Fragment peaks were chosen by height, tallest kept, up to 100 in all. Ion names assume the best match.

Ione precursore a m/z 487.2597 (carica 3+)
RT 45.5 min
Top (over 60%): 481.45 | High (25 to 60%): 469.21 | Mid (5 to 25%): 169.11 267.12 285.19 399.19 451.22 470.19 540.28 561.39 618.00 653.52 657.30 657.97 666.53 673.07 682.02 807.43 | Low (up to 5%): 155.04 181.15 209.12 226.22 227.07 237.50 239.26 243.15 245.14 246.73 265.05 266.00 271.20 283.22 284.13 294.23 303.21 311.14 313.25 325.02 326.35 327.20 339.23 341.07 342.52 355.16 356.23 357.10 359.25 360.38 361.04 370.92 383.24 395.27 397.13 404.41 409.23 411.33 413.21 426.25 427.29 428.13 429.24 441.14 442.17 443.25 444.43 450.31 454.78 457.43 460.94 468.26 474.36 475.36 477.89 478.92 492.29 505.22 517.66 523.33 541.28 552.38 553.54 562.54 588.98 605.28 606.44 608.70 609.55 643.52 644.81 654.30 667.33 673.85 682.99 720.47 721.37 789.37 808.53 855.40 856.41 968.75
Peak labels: precursor-H2O^3 at 481.45; y13^2 at 682.02; y12^2 at 653.52; y10^2 at 561.39; y11^2 at 618.00; y2-NH3 at 267.12; b6 at 540.28; b13^2 at 657.30; y7 at 807.43; y3 at 355.16; b4 at 339.23; b9 at 855.40; b7^2 at 327.20; b12^2 at 588.98; b3 at 226.22; y6 at 720.47; y7^2 at 404.41; y5 at 605.28; y4 at 492.29; y2 at 284.13; b6 M+1 at 541.28; b9 M+1 at 856.41; y3 M+1 at 356.23; y6 M+1 at 721.37; y7 M+1 at 808.53; y5 M+1 at 606.44
Candidate sequences:
  PGALSNLSDLHAHK (confidence 99%)
Modified residues: none
Measured neutral mass: 1458.757 Da
Peptide ends: one end was not made by the enzyme

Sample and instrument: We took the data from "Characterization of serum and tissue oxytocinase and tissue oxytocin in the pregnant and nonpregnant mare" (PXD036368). The sample was prepared from Equus caballus. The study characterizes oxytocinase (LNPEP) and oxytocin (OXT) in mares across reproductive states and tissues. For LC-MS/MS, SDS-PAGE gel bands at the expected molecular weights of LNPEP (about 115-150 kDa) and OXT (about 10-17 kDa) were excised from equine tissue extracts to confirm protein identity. Cleaved with trypsin. The data come from Orbitrap Fusion. The fragment scans are low resolution (about ±0.5 m/z).